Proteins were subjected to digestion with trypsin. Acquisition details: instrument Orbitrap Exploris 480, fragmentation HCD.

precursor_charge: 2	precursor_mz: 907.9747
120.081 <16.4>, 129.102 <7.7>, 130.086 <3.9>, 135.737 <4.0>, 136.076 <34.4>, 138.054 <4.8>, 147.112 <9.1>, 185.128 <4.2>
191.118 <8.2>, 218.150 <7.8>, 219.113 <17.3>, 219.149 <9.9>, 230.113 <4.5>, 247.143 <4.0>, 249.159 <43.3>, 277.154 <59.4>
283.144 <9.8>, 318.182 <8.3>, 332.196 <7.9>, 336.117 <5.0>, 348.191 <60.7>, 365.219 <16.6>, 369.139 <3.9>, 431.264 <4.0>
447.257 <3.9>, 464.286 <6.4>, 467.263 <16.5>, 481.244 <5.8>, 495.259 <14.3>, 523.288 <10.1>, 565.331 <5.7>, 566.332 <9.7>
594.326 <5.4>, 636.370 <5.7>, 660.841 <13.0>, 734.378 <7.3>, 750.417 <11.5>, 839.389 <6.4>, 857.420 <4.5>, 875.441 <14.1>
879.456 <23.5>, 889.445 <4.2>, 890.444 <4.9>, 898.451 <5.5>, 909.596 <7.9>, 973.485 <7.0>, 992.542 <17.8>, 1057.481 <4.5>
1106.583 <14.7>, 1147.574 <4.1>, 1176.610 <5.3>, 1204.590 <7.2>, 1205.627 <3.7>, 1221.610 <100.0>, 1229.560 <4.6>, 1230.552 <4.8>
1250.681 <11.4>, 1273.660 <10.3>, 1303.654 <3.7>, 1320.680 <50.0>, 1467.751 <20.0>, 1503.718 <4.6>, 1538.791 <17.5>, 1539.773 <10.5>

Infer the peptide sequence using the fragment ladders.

In neutral form, the 2+ precursor at m/z 907.9747 has a mass of 1813.935 Da.

y-ion ladder, read starting at the C-terminus, from H2O plus a proton (19.018):
y1 147.112: +128.094 = K
y2 218.150: +71.038 = A
y3 365.219: +147.069 = F
y4 464.286: +99.067 = V
y5 565.331: +101.045 = T
y6 636.370: +71.039 = A
y7 750.417: +114.047 = N
y8 879.456: +129.039 = E
y9 992.542: +113.086 = L/I
y10 1106.583: +114.041 = N
y11 1221.610: +115.027 = possibly D
y12 1320.680: +99.070 = V
y13 1467.751: +147.071 = F
y14 1538.791: +71.040 = A
Whole peptide (MH+) minus the last y ion: 276.15 = a gap that could be L/I + Y

b ladder, starting at 1.007 for a proton, read from the N-terminus:
b2 277.154: +276.147 = a gap that could be L/I + Y
b3 348.191: +71.037 = A
b4 495.259: +147.068 = F
b5 594.326: +99.067 = V

Partial sequence: <gap 276.147>AFV<gap 115.027>NLENATVFAK. Any L could be I.

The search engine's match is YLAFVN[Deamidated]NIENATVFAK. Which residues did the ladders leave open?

YL weighs 276.147, for the gap of 276.147.
N[Deamidated] weighs 115.027, for the gap of 115.027.
Total: 1813.925 Da calculated, 1813.935 Da from the precursor.

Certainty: 95%
Interpreted peaks: {"Imm-F": 120.081, "y1-H2O": 129.102, "y1-NH3": 130.086, "Imm-Y": 136.076, "y1": 147.112, "internal LA": 185.128, "internal AF-CO": 191.118, "y2": 218.150, "internal AF": 219.113, "internal FV-CO": 219.149, "internal FV": 247.143, "a2": 249.159, "b2": 277.154, "internal AFV": 318.182, "internal LAF": 332.196, "b3": 348.191, "y3": 365.219, "internal LAFV": 431.264, "y4-NH3": 447.257, "y4": 464.286, "a4": 467.263, "b4": 495.259, "y5": 565.331, "a5": 566.332, "b5": 594.326, "y6": 636.370, "y12^2+": 660.841, "y13^2+": 734.378, "y7": 750.417, "y8": 879.456, "y9": 992.542, "y10": 1106.583, "y11-NH3": 1204.590, "y11": 1221.610, "y12-NH3": 1303.654, "y12": 1320.680, "y13": 1467.751, "y14": 1538.791}